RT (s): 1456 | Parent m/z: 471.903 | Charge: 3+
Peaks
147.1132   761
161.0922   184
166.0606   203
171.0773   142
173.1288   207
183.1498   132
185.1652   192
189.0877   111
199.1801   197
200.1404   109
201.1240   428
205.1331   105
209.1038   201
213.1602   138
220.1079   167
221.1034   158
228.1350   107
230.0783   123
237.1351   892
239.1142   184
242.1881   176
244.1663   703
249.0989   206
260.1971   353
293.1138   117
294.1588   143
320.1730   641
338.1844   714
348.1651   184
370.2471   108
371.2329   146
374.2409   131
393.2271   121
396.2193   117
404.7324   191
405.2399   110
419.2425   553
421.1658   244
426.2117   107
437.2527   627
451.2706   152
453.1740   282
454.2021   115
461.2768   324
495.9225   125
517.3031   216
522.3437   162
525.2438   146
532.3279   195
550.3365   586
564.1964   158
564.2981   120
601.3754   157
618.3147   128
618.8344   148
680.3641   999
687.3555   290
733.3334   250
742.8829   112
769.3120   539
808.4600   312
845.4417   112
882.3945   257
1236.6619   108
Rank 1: YKELFDDENIK (confidence 90%)
Mods: none; Formula: C64H96N14O22; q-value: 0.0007; Order not fixed by the main ion series: Y1-F5, D7-E8
Annotation:
y1: 147.11
y2-H2O: 242.19
y2: 260.20
y3: 374.24
y5: 618.31
y6: 733.33
Further peaks fit a co-eluting peptide: VHTVLISTQHAEDIKYEQLK/5 at m/z 471.26, with b2 237.14, b3 338.18, b4 437.25, y4 517.30, b5 550.34, y5 680.36, y6 808.46

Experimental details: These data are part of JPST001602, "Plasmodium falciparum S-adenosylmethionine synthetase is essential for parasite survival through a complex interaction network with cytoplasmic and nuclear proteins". Recorded for this sample: organism: Plasmodium falciparum; strain: NF54; extract: streptavidin pull-down of biotinylated proteins; method: nanoLC-MS/MS Orbitrap Exploris 480 DDA positive mode. The protein sample was treated with trypsin for digestion. The method of fragmentation was HCD.